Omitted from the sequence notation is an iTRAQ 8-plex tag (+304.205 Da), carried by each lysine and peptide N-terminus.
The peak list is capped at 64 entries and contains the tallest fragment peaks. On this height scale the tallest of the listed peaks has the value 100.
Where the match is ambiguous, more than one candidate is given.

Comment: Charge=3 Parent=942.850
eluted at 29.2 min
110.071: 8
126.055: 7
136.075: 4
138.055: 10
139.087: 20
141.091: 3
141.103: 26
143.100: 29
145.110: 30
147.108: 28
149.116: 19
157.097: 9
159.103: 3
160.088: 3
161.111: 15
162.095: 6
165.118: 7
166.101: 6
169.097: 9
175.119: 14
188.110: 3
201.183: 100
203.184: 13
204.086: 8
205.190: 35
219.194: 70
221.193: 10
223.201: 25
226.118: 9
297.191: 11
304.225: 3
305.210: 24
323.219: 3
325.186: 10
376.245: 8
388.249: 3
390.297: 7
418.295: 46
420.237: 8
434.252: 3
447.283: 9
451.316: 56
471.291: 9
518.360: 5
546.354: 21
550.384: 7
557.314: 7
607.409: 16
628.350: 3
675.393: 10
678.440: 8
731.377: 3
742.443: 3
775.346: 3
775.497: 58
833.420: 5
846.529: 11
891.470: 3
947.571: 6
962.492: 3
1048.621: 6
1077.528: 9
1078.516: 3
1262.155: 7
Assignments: internal PAG (226.118), tag ion (305.210), internal PAGV (325.186), y5^2+ (388.249), a1 (390.297), b1 (418.295), y1 (451.316), a2 (518.360), b2 (546.354), y2 (550.384), y3 (607.409), b3 (675.393), y4 (678.440), b10^2+ (731.377), y5 (775.497), b12^2+ (833.420), y6 (846.529), b5 (891.470), y7 (947.571), b6 (962.492), y8 (1048.621), b7 (1077.528)
ID: LQESEADRVEGFITTAPAGVK
Posterior probability: 0.99
Molecular formula: C110[13C]14H204N32[15N]2O40
Explained intensity: 35%
Bonds covered: 16 of 20
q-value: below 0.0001
Organism: Acanthochromis polyacanthus
Residues whose order the peaks leave open: S4-E5, R8-E10, G11-F12

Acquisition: Species sampled: Acanthochromis polyacanthus. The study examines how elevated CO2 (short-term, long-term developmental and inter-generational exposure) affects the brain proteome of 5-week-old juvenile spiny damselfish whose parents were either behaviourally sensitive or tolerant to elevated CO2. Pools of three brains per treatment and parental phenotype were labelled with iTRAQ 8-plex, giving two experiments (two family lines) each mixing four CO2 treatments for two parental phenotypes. Sample conditions: material: whole brain; time: juvenile, 5 weeks old; extract: protein, tryptic peptides, SCX fractionated; mixed channels: control and elevated CO2 (short-term, long-term, inter-generational) for sensitive and tolerant parental phenotypes. Digestion protease: trypsin. Spectra from Q Exactive HF.